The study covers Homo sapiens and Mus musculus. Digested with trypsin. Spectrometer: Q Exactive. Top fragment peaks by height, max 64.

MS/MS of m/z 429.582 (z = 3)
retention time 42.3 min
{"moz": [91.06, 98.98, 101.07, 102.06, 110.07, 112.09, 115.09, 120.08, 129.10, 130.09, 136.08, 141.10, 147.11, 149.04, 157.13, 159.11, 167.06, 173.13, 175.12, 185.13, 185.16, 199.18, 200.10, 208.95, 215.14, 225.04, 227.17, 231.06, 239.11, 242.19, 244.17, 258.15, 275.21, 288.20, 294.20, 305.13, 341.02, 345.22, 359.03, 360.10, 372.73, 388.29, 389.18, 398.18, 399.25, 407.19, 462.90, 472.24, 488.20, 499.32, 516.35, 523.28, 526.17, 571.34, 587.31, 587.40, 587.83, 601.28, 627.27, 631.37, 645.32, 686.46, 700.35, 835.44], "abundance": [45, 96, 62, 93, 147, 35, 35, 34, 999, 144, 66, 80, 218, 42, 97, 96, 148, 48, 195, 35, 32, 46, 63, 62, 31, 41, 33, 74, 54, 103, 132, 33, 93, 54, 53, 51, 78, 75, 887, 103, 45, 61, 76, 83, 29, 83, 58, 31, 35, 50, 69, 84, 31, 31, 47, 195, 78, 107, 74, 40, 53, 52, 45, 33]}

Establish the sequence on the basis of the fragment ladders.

The precursor at m/z 429.582, charge 3+, has a neutral mass of 1285.724 Da.

From a start of water plus a proton (19.018), the y ions read from the C-terminal end:
y1 147.11: +128.09 = K
y2 275.21: +128.10 = K
y3 388.29: +113.08 = L/I
y4 516.35: +128.06 = Q
y6 686.46: +170.11 = a gap that could be A + V, or G + L/I
Taking the last y ion from MH+ leaves 600.27 = an unassigned stretch

Reading from the N-terminal end, the b series starts at a proton (1.007):
b2 242.19: +241.18 = a gap that could be K + L/I
b4 472.24: +230.05 = tentatively D + D
b5 601.28: +129.04 = E
b6 700.35: +99.07 = V

Across the two ladders, b 700.35 to the complement of y 516.35: 71.04 = A

From these steps alone: [241.18 Da][230.05 Da]EVAQLKK. Mass does not tell L from I, so L stands for either.

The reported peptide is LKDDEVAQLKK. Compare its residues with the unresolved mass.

LK weighs 241.179, for the gap of 241.18.
DD weighs 230.054, for the gap of 230.05.
Its calculated mass is 1285.724 Da, and the precursor gives 1285.724.

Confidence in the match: secure, 99%
Annotated peaks:
mz,ion
129.10,y1-H2O
147.11,y1
130.09,y1-NH3
601.28,b5
242.19,b2
102.06,immonium E
275.21,y2
523.28,y9²⁺
516.35,y4
101.07,immonium Q
388.29,y3
294.20,y5²⁺
686.46,y6
499.32,y4-NH3
700.35,b6
472.24,b4
399.25,y7-H2O²⁺